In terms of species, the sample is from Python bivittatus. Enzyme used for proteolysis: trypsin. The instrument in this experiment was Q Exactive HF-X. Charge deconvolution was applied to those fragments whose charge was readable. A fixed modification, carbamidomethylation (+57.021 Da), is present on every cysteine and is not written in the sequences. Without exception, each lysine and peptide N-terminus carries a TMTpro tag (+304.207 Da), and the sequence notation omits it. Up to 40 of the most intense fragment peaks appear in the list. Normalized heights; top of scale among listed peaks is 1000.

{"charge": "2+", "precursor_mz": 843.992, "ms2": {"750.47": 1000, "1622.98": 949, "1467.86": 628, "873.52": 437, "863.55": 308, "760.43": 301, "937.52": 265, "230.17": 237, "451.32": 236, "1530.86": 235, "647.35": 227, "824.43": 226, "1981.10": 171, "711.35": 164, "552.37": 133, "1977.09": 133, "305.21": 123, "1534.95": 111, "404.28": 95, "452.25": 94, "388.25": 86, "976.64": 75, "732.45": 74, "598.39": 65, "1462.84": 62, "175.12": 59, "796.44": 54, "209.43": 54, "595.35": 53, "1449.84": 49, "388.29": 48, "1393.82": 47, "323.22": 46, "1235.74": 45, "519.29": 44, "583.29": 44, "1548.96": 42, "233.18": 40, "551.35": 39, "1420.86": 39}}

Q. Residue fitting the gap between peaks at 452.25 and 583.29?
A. Observed 131.04, residue mass 131.04, matched to methionine (M).

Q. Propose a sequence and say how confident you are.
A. M[Oxidation]MQILPTTK (prob. 99%)

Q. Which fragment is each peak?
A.
- 750.47: y4
- 873.52: b5-CH4SO
- 863.55: y5
- 760.43: b4-CH4SO
- 937.52: b5
- 451.32: y1
- 647.35: b3-CH4SO
- 824.43: b4
- 711.35: b3
- 552.37: y2
- 305.21: cleaved tag
- 452.25: b1
- 976.64: y6
- 732.45: y4-H2O
- 796.44: a4
- 1235.74: y8
- 519.29: b2-CH4SO
- 583.29: b2

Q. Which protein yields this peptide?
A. NADH-ubiquinone oxidoreductase chain 4 (U3NEA3), residues 243 to 251 (other genes whose proteins hold it: 1).

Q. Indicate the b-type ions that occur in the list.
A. b1, b2, b3, b4 and b5.

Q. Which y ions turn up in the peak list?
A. y1, y2, y4, y5, y6 and y8.